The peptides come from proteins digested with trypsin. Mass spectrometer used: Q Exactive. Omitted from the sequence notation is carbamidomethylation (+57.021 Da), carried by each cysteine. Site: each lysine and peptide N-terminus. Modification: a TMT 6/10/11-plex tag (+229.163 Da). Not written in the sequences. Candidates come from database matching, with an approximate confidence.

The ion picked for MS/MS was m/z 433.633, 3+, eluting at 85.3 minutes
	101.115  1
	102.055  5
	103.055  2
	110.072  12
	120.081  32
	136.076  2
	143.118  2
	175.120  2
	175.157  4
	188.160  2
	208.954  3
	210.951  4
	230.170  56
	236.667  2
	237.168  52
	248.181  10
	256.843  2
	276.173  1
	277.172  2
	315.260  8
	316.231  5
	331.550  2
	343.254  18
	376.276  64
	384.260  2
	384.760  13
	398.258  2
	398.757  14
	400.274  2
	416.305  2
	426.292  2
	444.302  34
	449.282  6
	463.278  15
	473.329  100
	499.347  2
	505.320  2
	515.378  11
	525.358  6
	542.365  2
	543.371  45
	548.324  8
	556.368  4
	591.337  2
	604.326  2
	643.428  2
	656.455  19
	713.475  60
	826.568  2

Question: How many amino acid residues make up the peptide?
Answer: It contains 8 residues.

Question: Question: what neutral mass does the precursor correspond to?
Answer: The m/z less the proton mass (1.00728), all multiplied by 3, is 1297.877 Da.

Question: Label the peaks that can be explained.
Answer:
376.276	y1 +K
473.329	y2 +P
237.168	y2^2+
643.428	y4 +GL
343.254	b1 +L
444.302	b2 +T
543.371	b3 +V
656.455	b4 +L
713.475	b5 +G
826.568	b6 +L
426.292	b2-H2O
525.358	b3-H2O
315.260	a1
416.305	a2
515.378	a3
230.170	cleaved tag

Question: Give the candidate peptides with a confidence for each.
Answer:
  LTVLGLPK (0.99)